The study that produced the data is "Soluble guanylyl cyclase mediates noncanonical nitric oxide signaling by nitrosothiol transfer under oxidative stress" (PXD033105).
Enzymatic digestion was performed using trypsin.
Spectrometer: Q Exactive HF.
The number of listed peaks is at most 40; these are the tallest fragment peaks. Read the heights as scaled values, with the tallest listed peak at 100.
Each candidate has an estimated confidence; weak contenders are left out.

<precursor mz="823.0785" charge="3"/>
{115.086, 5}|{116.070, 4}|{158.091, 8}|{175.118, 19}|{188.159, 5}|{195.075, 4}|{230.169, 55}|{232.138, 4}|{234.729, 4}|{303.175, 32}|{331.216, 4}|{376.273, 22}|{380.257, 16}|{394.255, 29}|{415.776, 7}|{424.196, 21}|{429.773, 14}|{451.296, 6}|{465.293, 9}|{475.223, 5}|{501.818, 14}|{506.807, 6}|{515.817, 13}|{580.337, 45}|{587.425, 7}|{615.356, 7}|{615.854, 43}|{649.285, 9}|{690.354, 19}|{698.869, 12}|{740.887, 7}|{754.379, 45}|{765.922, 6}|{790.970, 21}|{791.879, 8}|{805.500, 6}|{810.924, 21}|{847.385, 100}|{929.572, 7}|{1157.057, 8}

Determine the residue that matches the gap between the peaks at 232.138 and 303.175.
Here the gap is 71.037, a match for alanine (A) with its residue mass of 71.037.

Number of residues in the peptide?
The peptide is 20 residues long.

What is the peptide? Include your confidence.
* [+229.1629]-K[+229.1629]AEAATEAC[+45.9877]QLPTSSGDAGR (prob. 99%)

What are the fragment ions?
y1-NH3 158.09, y1 175.12, whole tag 230.17, y2 232.14, y3 303.18, b3++ 394.26, y9++ 424.20, b4++ 429.77, b5++ 465.29, y5 475.22, b6-H2O++ 506.81, b6++ 515.82, b7++ 580.34, b1 587.43, b8++ 615.85, y7 649.29, b9++ 690.35, b10++ 754.38, b11++ 810.92, y9 847.39, b5 929.57

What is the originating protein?
DCN1-like protein 3 (Dcun1d3, Q8K0V2, Mus musculus), residues 58 to 77; number of other genes with the same peptide: 1.

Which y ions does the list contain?
y1, y2, y3, y5, y7 and y9.

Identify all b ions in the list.
b1, b3, b4, b5, b6, b7, b8, b9, b10 and b11.